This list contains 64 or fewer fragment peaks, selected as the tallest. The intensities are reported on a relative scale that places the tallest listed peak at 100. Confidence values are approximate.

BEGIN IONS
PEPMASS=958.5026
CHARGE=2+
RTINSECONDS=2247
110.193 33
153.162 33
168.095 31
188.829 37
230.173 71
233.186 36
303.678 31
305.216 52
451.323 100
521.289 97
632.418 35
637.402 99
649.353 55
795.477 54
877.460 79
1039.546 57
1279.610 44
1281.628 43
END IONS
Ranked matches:
1. [+304.2071]-TDQLDGETDWK[+304.2071] (confident)
Monoisotopic mass: 1914.9820 Da
Precursor mass error: +4.5 ppm
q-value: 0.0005
Fragment assignments: 305.216: intact tag; 451.323: y1; 521.289: b2; 637.402: y2; 649.353: b3; 877.460: b5; 1039.546: y6; 1279.610: b9

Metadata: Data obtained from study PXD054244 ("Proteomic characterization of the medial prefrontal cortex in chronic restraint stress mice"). The sample was taken from Mus musculus. The protease here was trypsin. Source instrument: Orbitrap Fusion Lumos.